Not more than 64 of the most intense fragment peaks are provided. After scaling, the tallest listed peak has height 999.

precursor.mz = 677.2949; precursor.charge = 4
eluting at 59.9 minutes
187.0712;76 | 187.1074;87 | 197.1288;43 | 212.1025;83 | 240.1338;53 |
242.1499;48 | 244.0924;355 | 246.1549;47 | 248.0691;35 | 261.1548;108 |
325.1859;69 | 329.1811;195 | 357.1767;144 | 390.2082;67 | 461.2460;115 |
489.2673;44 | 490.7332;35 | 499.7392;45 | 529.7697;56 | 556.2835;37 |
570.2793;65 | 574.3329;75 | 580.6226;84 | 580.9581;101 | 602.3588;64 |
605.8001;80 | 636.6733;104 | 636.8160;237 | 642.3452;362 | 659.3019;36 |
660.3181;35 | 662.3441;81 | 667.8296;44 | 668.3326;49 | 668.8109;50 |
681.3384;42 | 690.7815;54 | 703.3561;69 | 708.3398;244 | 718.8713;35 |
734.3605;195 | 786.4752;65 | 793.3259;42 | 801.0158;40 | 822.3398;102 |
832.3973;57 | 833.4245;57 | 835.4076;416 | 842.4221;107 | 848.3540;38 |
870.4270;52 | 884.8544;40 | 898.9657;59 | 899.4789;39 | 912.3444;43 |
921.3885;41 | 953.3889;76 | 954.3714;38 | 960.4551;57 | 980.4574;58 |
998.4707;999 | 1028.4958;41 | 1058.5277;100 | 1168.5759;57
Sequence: GAISC(cam)VNVHIC(cam)DSPFHC(cam)TM(ox)EEAR
Posterior probability: 90%
Modified residues: carbamidomethylation on C5, carbamidomethylation on C11, carbamidomethylation on C17 and oxidation on M19
Calculated monoisotopic mass: 2705.1455 Da
Backbone bonds with an ion: 7 of 22
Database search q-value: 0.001
Source protein: Inorganic pyrophosphatase 2, mitochondrial (Ppa2, Q91VM9)
Protein's organism: Mus musculus
Measured neutral mass: 2705.150 Da
Residues whose order the peaks leave open: G1-I3, C5-V8, I10-D12, S13-H16, C17-E21, A22-R23
Assigned peaks: 242.1499 b3, 246.1549 y2, 329.1811 b4, 690.7815 y11 2+, 793.3259 y19 3+, 822.3398 y20 3+, 848.3540 y7-CH4SO, 884.8544 y14 2+, 912.3444 y7, 921.3885 y15-CH4SO 2+, 953.3889 y15 2+
Probably co-isolated: DAGIYTC(cam)IATNR (2+), giving 187.0712 b2, 244.0924 b3, 357.1767 b4, 390.2082 y3, 461.2460 y4, 734.3605 y6, 835.4076 y7, 998.4707 y8, 1168.5759 y10

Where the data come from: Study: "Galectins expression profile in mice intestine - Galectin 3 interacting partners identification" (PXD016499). Derived from Mus musculus. Recorded for this sample: strain: C57BL/6; material: jejunum enterocytes. Proteins were proteolysed with trypsin. Fragmented using HCD.